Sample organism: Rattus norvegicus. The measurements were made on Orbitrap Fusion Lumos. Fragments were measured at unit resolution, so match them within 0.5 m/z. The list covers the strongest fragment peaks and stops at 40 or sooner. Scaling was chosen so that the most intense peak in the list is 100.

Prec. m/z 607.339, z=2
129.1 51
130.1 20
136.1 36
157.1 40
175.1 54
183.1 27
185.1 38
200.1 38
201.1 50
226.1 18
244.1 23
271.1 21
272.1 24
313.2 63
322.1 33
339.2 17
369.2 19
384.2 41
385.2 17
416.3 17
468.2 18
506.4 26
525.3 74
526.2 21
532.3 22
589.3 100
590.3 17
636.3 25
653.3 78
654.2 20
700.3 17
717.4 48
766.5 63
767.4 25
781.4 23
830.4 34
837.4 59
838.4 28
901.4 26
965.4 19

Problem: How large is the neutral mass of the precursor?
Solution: From (m/z − 1.00728) × 2 we get 1212.663 Da.

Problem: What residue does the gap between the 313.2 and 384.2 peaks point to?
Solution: The gap comes to 71.0. The residue that fits is alanine (A), residue mass 71.0.

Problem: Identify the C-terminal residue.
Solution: Arginine, R.

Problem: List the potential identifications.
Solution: LAQALQGPLM(ox)R - 99%

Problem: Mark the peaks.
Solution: 157.1: a2, 175.1: y1, 185.1: b2, 313.2: b3, 322.1: y2, 384.2: b4, 532.3: y4, 589.3: y5, 590.3: y5 isotope, 700.3: y6-NH3, 717.4: y6, 830.4: y7, 901.4: y8

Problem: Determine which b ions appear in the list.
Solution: b2, b3 and b4.

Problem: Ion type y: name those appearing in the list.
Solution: y1, y2, y4, y5, y6, y7 and y8.